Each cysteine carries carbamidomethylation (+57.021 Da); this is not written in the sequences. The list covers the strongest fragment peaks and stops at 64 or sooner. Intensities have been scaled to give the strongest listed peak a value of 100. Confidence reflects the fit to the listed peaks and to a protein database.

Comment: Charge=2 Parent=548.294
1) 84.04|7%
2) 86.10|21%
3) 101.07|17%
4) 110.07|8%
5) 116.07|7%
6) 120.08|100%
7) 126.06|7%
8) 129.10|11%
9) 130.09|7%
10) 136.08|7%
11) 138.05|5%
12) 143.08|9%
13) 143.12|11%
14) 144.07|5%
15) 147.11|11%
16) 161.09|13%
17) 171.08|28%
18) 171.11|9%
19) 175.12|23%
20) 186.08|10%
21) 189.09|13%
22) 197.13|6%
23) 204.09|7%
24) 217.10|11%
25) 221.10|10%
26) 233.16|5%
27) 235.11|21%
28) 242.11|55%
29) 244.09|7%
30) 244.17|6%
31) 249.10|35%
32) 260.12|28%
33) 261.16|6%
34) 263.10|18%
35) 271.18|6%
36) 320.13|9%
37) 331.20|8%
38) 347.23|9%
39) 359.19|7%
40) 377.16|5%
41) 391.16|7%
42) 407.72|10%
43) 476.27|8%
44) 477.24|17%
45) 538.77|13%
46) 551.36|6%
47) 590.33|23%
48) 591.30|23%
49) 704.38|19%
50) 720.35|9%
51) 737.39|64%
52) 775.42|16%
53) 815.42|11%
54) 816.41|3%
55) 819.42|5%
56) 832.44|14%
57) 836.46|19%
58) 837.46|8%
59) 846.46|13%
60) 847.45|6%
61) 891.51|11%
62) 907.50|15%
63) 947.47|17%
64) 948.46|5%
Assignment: STAVFINTSR (0.99)
PTMs: none; Explained intensity: 50%; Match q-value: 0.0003; Taxon: Psylliodes chrysocephalus; Neutral mass: 1094.573 Da
Peak annotations: 120.08 (imm F) | 737.39 (y6) | 242.11 (b3-H2O) | 260.12 (b3) | 171.08 (b2-H2O) | 590.33 (y5) | 175.12 (y1) | 86.10 (imm L/I) | 836.46 (y7) | 477.24 (y4) | 907.50 (y8) | 161.09 (a2) | 189.09 (b2) | 143.12 (internal-AV-CO) | 171.11 (internal-AV) | 331.20 (a4) | 359.19 (b4) | 261.16 (internal-FI) | 233.16 (internal-FI-CO)

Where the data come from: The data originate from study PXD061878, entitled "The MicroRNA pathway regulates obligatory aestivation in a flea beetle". The material is from Psylliodes chrysocephalus. Conditions of this sample: material: whole body, adult females (pool of 4). Proteolysis was carried out with trypsin. Acquisition details: instrument Q Exactive, fragmentation HCD.